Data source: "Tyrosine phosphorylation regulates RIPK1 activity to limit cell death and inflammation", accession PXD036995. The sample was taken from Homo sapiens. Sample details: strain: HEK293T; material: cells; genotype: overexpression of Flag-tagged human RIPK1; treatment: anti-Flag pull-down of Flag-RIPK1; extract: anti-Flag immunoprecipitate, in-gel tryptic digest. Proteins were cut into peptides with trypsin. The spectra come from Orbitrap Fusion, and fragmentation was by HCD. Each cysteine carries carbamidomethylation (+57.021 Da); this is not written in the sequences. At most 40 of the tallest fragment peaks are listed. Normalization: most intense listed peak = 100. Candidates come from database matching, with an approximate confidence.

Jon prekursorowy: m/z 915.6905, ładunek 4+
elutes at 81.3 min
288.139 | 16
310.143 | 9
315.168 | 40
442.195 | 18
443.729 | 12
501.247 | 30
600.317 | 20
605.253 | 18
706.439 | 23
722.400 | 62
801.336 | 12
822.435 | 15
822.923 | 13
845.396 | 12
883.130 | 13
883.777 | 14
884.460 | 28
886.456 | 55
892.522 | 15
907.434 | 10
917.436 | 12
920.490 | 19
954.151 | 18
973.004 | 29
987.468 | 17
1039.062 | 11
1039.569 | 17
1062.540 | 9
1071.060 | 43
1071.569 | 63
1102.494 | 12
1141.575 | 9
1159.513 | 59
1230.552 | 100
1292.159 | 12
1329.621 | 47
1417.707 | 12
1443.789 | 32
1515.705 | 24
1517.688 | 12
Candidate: SPTEQEEPDPANLEVDHDFFQDKVWPHLALR [low]
Observed mass: 3658.733 Da
Marked peaks:
288.139 | 16 (?)
310.143 | 9 (?)
315.168 | 40 (?)
442.195 | 18 (?)
443.729 | 12 (?)
501.247 | 30 (?)
600.317 | 20 (?)
605.253 | 18 (?)
706.439 | 23 (y6)
722.400 | 62 (?)
801.336 | 12 (b7)
822.435 | 15 (?)
822.923 | 13 (?)
845.396 | 12 (?)
883.130 | 13 (y22+++)
883.777 | 14 (?)
884.460 | 28 (?)
886.456 | 55 (y14++)
892.522 | 15 (y7)
907.434 | 10 (?)
917.436 | 12 (?)
920.490 | 19 (?)
954.151 | 18 (?)
973.004 | 29 (?)
987.468 | 17 (?)
1039.062 | 11 (?)
1039.569 | 17 (?)
1062.540 | 9 (?)
1071.060 | 43 (?)
1071.569 | 63 (?)
1102.494 | 12 (?)
1141.575 | 9 (?)
1159.513 | 59 (?)
1230.552 | 100 (?)
1292.159 | 12 (?)
1329.621 | 47 (?)
1417.707 | 12 (?)
1443.789 | 32 (?)
1515.705 | 24 (?)
1517.688 | 12 (b26-NH3++)
Probable co-eluting peptide: SNIWVAGDAACFYDIK, 2+, precursor 915.43. Ions: b3 315.168, b4 501.247, b5 600.317, y6 845.396, y8 987.468, y9 1102.494, y10 1159.513, y11 1230.552, y12 1329.621, y13 1515.705